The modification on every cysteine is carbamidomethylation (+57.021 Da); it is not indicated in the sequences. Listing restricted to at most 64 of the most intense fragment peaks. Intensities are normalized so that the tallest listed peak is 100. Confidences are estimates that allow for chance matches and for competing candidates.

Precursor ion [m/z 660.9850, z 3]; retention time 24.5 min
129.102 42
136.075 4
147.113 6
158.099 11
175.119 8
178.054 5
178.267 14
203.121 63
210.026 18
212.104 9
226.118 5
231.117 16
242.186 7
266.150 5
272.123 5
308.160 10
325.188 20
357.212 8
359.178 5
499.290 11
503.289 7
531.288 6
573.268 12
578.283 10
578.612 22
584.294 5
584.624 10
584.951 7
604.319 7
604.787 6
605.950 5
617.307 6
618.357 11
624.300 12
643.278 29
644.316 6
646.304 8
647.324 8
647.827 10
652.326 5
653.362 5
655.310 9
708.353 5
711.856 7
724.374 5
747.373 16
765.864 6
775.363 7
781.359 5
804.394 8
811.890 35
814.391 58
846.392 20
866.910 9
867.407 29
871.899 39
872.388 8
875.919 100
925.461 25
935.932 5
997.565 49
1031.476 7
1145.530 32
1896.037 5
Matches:
* MVQEAERYKAEDEVQR, 0.99
Monoisotopic mass: 1979.9371 Da | Error: -2.0 ppm | Intensity explained: 42% | Order taken from the database: R7-K9, E13-Q15
Fragment matches: 136.08 Y immonium, 175.12 y1, 203.12 a2, 231.12 b2, 266.15 y4++, 359.18 b3, 531.29 y4, 617.31 y15+++, 646.30 y5, 647.32 y10++, 647.83 y10++ isotope, 655.31 p-NH3+++, 711.86 y11++, 747.37 y12++, 775.36 y6, 781.36 b13-H2O++, 811.89 y13++, 846.39 y7, 866.91 y14-H2O++, 867.41 y14-NH3++, 875.92 y14++, 925.46 y15++

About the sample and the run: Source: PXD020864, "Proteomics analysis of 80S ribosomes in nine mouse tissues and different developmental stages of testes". The sample material stems from Mus musculus. Sample details: material: kidney; time: adult; extract: 80S ribosome (monosome) proteins. The protease here was trypsin. The mass spectrometer used was Orbitrap Fusion Lumos, with HCD as the fragmentation method.